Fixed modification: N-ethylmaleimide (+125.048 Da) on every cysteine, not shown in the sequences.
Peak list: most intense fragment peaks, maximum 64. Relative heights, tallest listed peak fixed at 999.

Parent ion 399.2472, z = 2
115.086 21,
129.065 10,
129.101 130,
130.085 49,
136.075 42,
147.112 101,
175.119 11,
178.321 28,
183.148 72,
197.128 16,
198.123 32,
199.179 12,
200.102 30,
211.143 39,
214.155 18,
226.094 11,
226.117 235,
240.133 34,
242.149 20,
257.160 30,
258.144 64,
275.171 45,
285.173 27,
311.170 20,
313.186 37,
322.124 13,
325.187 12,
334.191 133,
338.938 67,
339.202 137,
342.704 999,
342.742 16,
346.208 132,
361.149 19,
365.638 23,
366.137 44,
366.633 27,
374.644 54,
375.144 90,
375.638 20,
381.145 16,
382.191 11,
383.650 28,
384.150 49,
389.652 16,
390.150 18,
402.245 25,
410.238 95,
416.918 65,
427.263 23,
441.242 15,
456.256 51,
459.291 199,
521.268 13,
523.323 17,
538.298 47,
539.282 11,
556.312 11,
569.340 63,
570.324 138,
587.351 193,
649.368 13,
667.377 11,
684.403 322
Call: LPQIAQK
Confidence: secure, 99%
PTMs: none
Elemental formula: C36H64N10O10
Monoisotopic mass: 796.4807 Da
Precursor error: -1.1 ppm
Neutral mass: 796.480 Da
Residues whose order the peaks leave open: none
Matched peaks: y6^2 = 342.70, y6 = 684.40, PQ internal = 226.12, y4 = 459.29, y5 = 587.35, y5-NH3 = 570.32, b3 = 339.20, y6-NH3^2 = 334.19, y3 = 346.21, y1-H2O = 129.10, y1 = 147.11, PQIA internal = 410.24, a2 = 183.15, y2-NH3 = 258.14, y1-NH3 = 130.09, PQIAQ internal = 538.30, y2 = 275.17, b2 = 211.14, QIA internal = 313.19, PQ-CO internal = 198.12, AQ internal = 200.10, y2-H2O = 257.16, QI internal = 242.15, QI-CO internal = 214.16, b5 = 523.32, QIAQ internal = 441.24, y6-NH3 = 667.38

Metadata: Species listed for the study: Yarrowia lipolytica and Rhodotorula toruloides. Experimental condition: strain: IFO0880; material: cells; method: label-free data-dependent acquisition, Orbitrap Fusion Lumos. The protein sample was treated with trypsin for digestion. Fragmentation used: HCD.